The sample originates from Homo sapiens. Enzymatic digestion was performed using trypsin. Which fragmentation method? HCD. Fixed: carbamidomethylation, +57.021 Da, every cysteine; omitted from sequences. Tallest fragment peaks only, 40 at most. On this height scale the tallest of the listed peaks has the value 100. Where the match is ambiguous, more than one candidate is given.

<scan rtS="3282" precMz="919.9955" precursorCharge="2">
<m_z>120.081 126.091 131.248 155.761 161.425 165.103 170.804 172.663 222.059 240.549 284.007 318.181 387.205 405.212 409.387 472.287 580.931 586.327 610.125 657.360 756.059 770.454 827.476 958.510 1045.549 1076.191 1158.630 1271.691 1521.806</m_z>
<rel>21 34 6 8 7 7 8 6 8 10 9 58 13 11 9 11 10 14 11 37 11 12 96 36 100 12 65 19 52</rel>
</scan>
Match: (+42.01)-FKSYLLSMGIANPVTR, probability 98%
PTMs: acetylation on the N-terminus | Molecular formula: C84H135N21O23S | Error: +0.2 ppm | Bond coverage: 11 of 15 | From protein: Vacuolar protein-sorting-associated protein 36 (VPS36, Q86VN1) | Residues: 217-232 | Taxon: Homo sapiens
What each peak is: 1045.55 y10; 827.48 y8; 1158.63 y11; 318.18 b2; 1521.81 y14; 657.36 y6; 958.51 y9; 120.08 Imm-F; 1271.69 y12; 586.33 y5; 387.21 b3-H2O; 770.45 y7; 405.21 b3; 472.29 y4